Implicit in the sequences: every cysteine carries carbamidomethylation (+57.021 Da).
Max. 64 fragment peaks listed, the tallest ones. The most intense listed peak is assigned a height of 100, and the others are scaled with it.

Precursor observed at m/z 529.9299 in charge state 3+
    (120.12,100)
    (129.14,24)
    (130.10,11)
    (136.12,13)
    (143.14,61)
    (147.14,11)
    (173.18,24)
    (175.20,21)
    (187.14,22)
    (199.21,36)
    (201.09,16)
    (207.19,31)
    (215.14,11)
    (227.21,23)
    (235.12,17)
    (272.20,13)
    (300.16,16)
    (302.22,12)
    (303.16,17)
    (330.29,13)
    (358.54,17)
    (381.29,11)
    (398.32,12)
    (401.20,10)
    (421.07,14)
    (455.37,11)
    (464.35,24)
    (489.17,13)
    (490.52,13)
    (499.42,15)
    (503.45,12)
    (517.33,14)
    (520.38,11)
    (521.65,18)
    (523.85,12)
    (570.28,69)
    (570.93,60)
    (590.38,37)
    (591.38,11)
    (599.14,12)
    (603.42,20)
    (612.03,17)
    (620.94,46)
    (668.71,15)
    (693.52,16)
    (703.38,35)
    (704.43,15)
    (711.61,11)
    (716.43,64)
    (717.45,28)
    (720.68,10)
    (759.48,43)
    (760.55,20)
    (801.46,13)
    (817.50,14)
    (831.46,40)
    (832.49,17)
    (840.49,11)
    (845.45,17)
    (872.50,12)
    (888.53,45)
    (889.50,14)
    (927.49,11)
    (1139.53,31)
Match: FSLTPDSHLSAEQR
Probability: 99%
Modified residues: none
Formula: C68H106N20O24
Monoisotopic mass: 1586.7689 Da
Matched intensity: 36%
Backbone bonds with an ion: 10 of 13
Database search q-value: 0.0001
Protein: Failed axon connections protein (A0A913XQ18)
Residues: 134-147
Protein's organism: Exaiptasia diaphana
Annotation: 175.20 is y1, 303.16 is y2, 590.38 is y5, 703.38 is y6, 840.49 is y7, 421.07 is y7(2+), 927.49 is y8, 464.35 is y8(2+), 521.65 is y9(2+), 1139.53 is y10, 570.28 is y10(2+), 620.94 is y11(2+), 235.12 is b2, 455.37 is y8-H2O(2+), 207.19 is a2, 120.12 is imm(F), 591.38 is y5 isotope, 704.43 is y6 isotope

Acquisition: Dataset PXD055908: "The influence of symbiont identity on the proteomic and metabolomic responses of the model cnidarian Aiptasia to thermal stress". Species of origin: Exaiptasia diaphana. Conditions of this sample: material: host tissue fraction (symbionts removed). The protein sample was treated with trypsin for digestion. Setup: Orbitrap Fusion Lumos, HCD. Fragment masses are of low resolution, good to about 0.5 m/z.